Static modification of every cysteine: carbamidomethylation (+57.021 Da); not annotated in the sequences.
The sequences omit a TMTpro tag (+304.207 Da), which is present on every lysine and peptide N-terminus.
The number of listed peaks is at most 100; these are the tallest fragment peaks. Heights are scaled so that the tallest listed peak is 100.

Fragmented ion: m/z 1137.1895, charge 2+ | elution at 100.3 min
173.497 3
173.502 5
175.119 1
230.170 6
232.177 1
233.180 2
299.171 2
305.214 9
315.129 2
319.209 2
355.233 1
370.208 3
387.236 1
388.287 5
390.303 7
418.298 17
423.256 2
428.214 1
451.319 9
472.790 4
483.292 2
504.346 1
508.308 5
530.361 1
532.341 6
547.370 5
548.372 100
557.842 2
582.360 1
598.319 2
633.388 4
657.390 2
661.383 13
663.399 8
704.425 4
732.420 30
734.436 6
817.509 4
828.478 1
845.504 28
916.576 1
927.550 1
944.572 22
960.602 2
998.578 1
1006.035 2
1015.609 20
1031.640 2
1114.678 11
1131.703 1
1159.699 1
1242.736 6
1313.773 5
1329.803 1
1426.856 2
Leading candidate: INEAIVAVQAIIADPK (99%)
Precursor error: -0.3 ppm
Intensity explained: 86%
Measured neutral mass: 2272.364 Da
Annotated peaks: 299.171 [internal AVQ], 305.214 [whole tag], 315.129 [internal NEA], 355.233 [internal AIVA], 370.208 [internal AVQA], 390.303 [a1], 418.298 [b1], 428.214 [internal NEAI], 451.319 [y1], 504.346 [a2], 530.361 [y2-H2O], 532.341 [b2], 548.372 [y2], 633.388 [a3], 661.383 [b3], 663.399 [y3], 704.425 [a4], 732.420 [b4], 734.436 [y4], 817.509 [a5], 828.478 [b5-NH3], 845.504 [b5], 916.576 [a6], 927.550 [b6-NH3], 944.572 [b6], 960.602 [y6], 998.578 [b7-NH3], 1015.609 [b7], 1031.640 [y7], 1114.678 [b8], 1159.699 [y8], 1242.736 [b9], 1313.773 [b10], 1329.803 [y10], 1426.856 [b11]

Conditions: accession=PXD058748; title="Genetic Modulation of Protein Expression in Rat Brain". The sample was obtained from Rattus norvegicus. Experimental condition: material: whole brain. The digestion used trypsin. Acquisition: HCD on Orbitrap Fusion.